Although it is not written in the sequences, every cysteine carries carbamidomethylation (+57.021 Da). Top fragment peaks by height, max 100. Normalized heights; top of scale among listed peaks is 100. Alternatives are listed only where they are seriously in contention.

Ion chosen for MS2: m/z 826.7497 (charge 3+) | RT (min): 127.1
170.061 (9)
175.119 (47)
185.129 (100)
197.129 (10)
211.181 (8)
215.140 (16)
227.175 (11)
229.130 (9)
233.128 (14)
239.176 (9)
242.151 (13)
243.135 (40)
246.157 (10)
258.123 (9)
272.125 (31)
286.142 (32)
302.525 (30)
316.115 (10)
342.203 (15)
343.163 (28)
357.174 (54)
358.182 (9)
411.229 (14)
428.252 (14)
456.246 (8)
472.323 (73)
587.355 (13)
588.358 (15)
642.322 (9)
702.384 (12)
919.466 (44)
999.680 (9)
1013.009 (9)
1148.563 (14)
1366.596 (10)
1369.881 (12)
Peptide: ALGDVWPYVDELFRDDDLIAR
Probability: 99%
Competing matches: none
Molecular formula: C113H168N28O35
Calculated mass: 2477.2227 Da
Matched intensity: 66%
Bond coverage: 10 of 20
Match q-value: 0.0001
Precursor neutral mass: 2477.227 Da
Fragment matches: y1 (175.119), y2 (246.157), y4 (472.323), y5 (587.355), y6 (702.384), b2 (185.129), b3 (242.151), b4 (357.174), b5 (456.246), b6 (642.322), y2-NH3 (229.130), a5 (428.252), internal-EL-CO (215.140), internal-LI (227.175), internal-EL (243.135), internal-GDV (272.125), internal-LGD (286.142), internal-DLI (342.203)

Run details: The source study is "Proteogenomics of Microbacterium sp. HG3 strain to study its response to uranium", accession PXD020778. Sample species: Microbacterium sp. Proteins were subjected to digestion with trypsin. Acquisition instrument: Q Exactive HF.